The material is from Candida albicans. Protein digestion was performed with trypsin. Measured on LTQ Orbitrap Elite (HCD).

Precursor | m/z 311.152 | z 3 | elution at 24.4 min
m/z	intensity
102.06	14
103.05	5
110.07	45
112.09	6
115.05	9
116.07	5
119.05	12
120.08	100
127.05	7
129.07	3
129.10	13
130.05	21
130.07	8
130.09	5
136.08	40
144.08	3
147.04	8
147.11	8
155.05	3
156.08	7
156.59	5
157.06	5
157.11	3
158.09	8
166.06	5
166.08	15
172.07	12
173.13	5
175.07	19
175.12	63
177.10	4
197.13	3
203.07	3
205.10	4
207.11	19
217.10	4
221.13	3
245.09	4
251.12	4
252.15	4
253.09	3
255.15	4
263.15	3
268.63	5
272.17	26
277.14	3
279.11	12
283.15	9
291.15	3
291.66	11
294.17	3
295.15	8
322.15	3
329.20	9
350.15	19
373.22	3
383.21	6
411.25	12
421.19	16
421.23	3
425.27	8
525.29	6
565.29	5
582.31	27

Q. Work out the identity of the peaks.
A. 110.07 -> H immonium, 112.09 -> R-NH3 immonium, 120.08 -> F immonium, 156.59 -> y2²⁺, 157.11 -> y1-H2O, 158.09 -> y1-NH3, 172.07 -> int. GN, 175.07 -> a2, 175.12 -> y1, 177.10 -> int. FG-CO, 203.07 -> b2, 205.10 -> int. FG, 263.15 -> y4²⁺, 283.15 -> y5-NH3²⁺, 291.66 -> y5²⁺, 294.17 -> y2-H2O, 295.15 -> y2-NH3, 411.25 -> y3, 525.29 -> y4, 565.29 -> y5-NH3, 582.31 -> y5

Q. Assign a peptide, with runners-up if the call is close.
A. DSFGNVHR, 0.99

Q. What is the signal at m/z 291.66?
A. The identity of the m/z 291.66 peak is y5²⁺: the last 5 residues (GNVHR), charge 2+.

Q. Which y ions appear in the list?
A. y1, y2, y3, y4 and y5.

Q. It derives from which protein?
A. Pom152p (POM152, A0A1D8PG44), residues 409 to 416.